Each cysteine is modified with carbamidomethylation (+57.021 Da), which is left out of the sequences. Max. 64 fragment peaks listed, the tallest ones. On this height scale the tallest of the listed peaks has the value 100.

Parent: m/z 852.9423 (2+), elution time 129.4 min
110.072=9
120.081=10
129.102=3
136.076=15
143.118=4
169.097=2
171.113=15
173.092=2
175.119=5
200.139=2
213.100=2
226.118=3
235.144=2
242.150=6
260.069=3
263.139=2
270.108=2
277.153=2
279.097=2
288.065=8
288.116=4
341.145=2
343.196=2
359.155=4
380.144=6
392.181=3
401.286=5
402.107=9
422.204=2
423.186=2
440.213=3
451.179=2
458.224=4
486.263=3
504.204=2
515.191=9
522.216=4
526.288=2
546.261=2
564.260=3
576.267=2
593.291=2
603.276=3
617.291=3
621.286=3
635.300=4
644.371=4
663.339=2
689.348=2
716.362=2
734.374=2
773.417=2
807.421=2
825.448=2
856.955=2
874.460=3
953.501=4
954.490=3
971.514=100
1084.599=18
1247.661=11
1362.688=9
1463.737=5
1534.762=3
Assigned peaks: 175.119 -> y1, 401.286 -> y3, 644.371 -> y5, 773.417 -> y6, 874.460 -> y7, 971.514 -> y8, 486.263 -> y8^2, 1084.599 -> y9, 1247.661 -> y10, 1362.688 -> y11, 1463.737 -> y12, 1534.762 -> y13, 171.113 -> b2, 242.150 -> b3, 343.196 -> b4, 458.224 -> b5, 621.286 -> b6, 734.374 -> b7, 953.501 -> y8-H2O, 954.490 -> y8-NH3, 440.213 -> b5-H2O, 603.276 -> b6-H2O, 716.362 -> b7-H2O, 143.118 -> a2, 593.291 -> a6, 173.092 -> int AT, 270.108 -> int ATD-H2O, 277.153 -> int YL, 279.097 -> int DY, 288.116 -> int ATD, 341.145 -> int TEQ-H2O, 359.155 -> int TEQ, 380.144 -> int TDY, 392.181 -> int DYL, 451.179 -> int ATDY, 136.076 -> Y immonium
Interpretation: VAATDYLPTEQDILR (secure, 99%)
Share of listed intensity explained: 73%
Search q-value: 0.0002
Taxon: Aedes aegypti
Measured neutral mass: 1703.870 Da
Stretches of unproven order: V1-A2, Q11-D12

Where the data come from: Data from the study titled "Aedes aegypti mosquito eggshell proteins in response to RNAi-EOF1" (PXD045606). Sample organism: Aedes aegypti aegypti. Sample details: material: eggshell from mature ovarian follicles; extract: 6 M guanidine hydrochloride extraction, gel band; time: 4 days after blood meal. Enzyme: trypsin. Data acquired on Q Exactive Plus.